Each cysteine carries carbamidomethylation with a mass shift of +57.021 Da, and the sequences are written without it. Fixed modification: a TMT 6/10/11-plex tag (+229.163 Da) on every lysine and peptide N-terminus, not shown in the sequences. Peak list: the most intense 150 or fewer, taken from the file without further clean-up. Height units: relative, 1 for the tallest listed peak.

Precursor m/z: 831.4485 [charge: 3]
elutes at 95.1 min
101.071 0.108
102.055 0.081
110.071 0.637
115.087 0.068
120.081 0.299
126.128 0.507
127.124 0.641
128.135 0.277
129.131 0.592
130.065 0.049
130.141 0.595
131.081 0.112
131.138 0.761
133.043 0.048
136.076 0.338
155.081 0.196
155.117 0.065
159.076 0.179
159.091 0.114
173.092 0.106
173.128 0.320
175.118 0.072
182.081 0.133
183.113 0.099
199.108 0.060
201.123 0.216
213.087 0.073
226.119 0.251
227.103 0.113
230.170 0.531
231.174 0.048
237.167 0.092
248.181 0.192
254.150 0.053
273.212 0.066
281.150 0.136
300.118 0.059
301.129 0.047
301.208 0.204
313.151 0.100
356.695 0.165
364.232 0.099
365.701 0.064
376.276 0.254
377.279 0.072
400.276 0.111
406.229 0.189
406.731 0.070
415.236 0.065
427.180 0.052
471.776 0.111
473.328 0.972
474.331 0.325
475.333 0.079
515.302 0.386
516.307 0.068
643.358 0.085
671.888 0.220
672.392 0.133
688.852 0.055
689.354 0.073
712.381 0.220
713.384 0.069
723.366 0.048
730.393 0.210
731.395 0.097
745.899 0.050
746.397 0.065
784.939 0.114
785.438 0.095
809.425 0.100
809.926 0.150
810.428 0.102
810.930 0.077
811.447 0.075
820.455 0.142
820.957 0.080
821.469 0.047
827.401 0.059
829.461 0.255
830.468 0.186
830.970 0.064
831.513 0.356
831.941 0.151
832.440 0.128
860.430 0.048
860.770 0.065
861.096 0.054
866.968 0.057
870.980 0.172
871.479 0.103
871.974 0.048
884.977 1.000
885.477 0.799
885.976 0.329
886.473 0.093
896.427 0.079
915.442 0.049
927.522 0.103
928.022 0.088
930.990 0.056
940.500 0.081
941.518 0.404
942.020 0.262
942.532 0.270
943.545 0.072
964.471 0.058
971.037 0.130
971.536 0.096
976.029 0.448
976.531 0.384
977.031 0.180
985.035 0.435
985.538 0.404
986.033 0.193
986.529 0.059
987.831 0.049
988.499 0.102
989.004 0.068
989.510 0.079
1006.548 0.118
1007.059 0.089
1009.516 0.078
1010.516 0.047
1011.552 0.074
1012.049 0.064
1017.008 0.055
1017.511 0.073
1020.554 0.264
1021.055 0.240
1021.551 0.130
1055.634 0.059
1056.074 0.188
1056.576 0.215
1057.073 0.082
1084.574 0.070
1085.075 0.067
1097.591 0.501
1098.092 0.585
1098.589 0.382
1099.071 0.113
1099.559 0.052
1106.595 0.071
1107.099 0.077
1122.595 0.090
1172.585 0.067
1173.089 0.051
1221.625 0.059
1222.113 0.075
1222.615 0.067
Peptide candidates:
1) AVDQSVLLMRPEAELSAATVY	99%
Formula: C107[13C]4H183N26[15N]O35S; Calculated mass: 2491.3195 Da; Cleavages seen: 17 of 20; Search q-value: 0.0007; Protein's organism: Bos taurus; Measured neutral mass: 2491.324 Da; Peptide ends: one end was not made by the enzyme; Residues the ladder does not order: M9-R10, P11-E12
Explained peaks: 884.977 [b14^2], 885.477 [b14^2 iso1], 131.138 [reporter], 127.124 [reporter], 130.141 [reporter], 129.131 [reporter], 1098.092 [b19-18^2 iso1], 230.170 [tag ion], 126.128 [reporter], 1097.591 [b19-18^2], 976.029 [b16-18^2], 985.035 [b16^2], 941.518 [b15^2], 985.538 [b16^2 iso1], 515.302 [b3], 976.531 [b16-18^2 iso1], 1098.589 [b19-18^2 iso2], 136.076 [imm(Y)], 885.976 [b14^2 iso2], 173.128 [internal LS-28], 128.135 [reporter], 1020.554 [b17^2], 942.020 [b15^2 iso1], 829.461 [b6], 1021.055 [b17^2 iso1], 671.888 [b10^2], 712.381 [b5-18], 201.123 [internal LS], 1056.576 [b18^2 iso1], 730.393 [b5], 301.208 [b1], 155.081 [internal AT-18], 986.033 [b16^2 iso2], 1056.074 [b18^2], 830.468 [b6 iso1], 977.031 [b16-18^2 iso2], 159.076 [internal SA], 820.455 [b13^2], 281.150 [y2], 672.392 [b10^2 iso1], 182.081 [y1], 1021.551 [b17^2 iso2], 784.939 [b12^2], 227.103 [internal PE], 131.081 [internal SA-28], 400.276 [b2], 101.071 [imm(Q)], 173.092 [internal AT], 183.113 [internal LS-18], 731.395 [b5 iso1], 785.438 [b12^2 iso1], 886.473 [b14^2 iso3], 643.358 [b4], 1057.073 [b18^2 iso2], 102.055 [imm(E)], 820.957 [b13^2 iso1], 1107.099 [b19^2 iso1], 811.447 [b6-18], 1011.552 [b17-18^2], 1106.595 [b19^2], 713.384 [b5-18 iso1], 516.307 [b3 iso1], 273.212 [a1], 1012.049 [b17-18^2 iso1], 199.108 [internal PE-28], 986.529 [b16^2 iso3], 1055.634 [b8], 427.180 [internal PEAE], 231.174 [tag ion iso1]

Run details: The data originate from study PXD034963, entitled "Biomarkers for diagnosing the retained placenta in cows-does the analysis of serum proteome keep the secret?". The biological source of the sample is Bos taurus. Sample conditions: material: serum; time: 12-24 h after calving; mixed groups: retained placenta and physiologic puerperium samples plus pooled internal standard. Enzyme: trypsin. Note that the instrument was Q Exactive.